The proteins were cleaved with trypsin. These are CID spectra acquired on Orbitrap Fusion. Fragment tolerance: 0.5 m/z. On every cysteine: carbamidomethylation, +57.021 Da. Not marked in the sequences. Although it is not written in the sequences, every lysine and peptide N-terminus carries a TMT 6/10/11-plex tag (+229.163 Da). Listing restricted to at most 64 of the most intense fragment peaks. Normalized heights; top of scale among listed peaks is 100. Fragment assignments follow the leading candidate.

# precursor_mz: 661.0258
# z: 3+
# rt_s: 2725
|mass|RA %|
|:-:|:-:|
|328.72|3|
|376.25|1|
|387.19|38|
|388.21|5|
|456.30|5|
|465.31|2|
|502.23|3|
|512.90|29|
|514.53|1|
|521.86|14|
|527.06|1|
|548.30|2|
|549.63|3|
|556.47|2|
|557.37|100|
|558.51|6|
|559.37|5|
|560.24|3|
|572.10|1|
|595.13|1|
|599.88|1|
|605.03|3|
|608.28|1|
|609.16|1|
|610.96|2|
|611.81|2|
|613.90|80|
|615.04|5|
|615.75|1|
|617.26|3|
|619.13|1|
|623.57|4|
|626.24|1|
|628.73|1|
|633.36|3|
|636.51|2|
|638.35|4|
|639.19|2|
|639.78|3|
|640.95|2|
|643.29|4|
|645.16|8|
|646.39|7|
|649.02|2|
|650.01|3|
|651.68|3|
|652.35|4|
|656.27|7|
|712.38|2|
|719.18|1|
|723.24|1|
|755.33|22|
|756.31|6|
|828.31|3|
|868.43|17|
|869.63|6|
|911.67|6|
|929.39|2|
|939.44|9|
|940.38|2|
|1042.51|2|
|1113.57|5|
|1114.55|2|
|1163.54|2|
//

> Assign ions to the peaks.
y3+ +PDR 387.19
y4+ +D 502.23
y6+ +PG 656.27
y6++ 328.72
y7+ +V 755.33
y8+ +I 868.43
y9+ +A 939.44
b6+ 828.31
b7+ +T 929.39
b8+ +L 1042.51
b8++ 521.86
b9+ +A 1113.57
b9++ 557.37
b10++ +I 613.90
y6-H2O+ 638.35
b8-H2O++ 512.90
b9-H2O++ 548.30
y3+ 13C 388.21
y6-H2O+ 13C 639.19
y7+ 13C 756.31
y9+ 13C 940.38
b9+ 13C 1114.55

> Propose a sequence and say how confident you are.
NDLQGATLAIVPGDPDR
How sure: very high

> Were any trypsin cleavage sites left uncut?
Zero missed sites.